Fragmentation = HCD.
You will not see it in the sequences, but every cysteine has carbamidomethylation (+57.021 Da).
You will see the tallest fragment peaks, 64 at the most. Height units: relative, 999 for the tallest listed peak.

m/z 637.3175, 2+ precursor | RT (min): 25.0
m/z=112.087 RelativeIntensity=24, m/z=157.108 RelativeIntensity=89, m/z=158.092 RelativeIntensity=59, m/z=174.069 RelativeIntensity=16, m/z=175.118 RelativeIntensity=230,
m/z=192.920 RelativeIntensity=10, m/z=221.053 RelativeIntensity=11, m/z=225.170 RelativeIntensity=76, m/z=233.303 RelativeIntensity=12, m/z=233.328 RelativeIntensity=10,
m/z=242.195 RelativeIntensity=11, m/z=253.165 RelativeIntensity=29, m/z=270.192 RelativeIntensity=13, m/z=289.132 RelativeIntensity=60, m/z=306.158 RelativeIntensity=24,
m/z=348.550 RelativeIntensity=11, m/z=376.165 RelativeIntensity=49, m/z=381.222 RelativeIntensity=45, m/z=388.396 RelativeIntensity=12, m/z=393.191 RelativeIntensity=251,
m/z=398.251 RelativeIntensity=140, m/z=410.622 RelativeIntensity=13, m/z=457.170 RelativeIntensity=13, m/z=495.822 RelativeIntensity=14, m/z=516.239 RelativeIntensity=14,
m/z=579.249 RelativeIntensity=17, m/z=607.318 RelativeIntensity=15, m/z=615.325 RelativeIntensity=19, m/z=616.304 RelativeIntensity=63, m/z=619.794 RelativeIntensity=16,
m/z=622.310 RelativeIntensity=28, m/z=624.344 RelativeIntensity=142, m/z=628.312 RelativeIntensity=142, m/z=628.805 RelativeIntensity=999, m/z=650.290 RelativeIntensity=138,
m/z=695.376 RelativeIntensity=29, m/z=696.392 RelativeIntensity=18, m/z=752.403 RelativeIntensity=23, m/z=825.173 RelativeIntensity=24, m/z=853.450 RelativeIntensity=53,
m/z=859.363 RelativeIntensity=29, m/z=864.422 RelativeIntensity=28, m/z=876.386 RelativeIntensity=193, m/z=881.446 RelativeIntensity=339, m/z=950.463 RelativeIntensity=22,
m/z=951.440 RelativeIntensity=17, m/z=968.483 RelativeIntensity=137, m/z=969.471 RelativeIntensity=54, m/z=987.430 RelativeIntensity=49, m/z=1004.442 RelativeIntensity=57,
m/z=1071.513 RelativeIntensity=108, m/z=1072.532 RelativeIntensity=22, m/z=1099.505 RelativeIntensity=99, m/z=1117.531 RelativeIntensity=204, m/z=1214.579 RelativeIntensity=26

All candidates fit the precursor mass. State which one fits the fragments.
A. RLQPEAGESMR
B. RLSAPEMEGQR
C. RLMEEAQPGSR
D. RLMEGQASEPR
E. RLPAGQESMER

Answer: A
Count of matched b and y ions: 16 for A, 5 for B, 6 for C, 5 for D and 6 for E.

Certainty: 99%
Assignments:
y(1) 175.118
y(2) 306.158
y(3) 393.191
y(5) 579.249
y(6) 650.290
y(8) 876.386
y(9) 1004.442
y(10) 1117.531
b(2) 270.192
b(3) 398.251
b(5) 624.344
b(6) 695.376
b(7) 752.403
b(8) 881.446
b(9) 968.483
b(10) 1099.505
y(1)-H2O 157.108
y(1)-NH3 158.092
y(2)-NH3 289.132
y(3)-NH3 376.165
y(8)-NH3 859.363
b(2)-NH3 253.165
b(3)-NH3 381.222
b(5)-NH3 607.318
b(8)-NH3 864.422
b(9)-H2O 950.463
b(9)-NH3 951.440
a(2) 242.195
a(8) 853.450
precursor-H2O^2 628.312
precursor-NH3^2 628.805
imm. R-NH3 112.087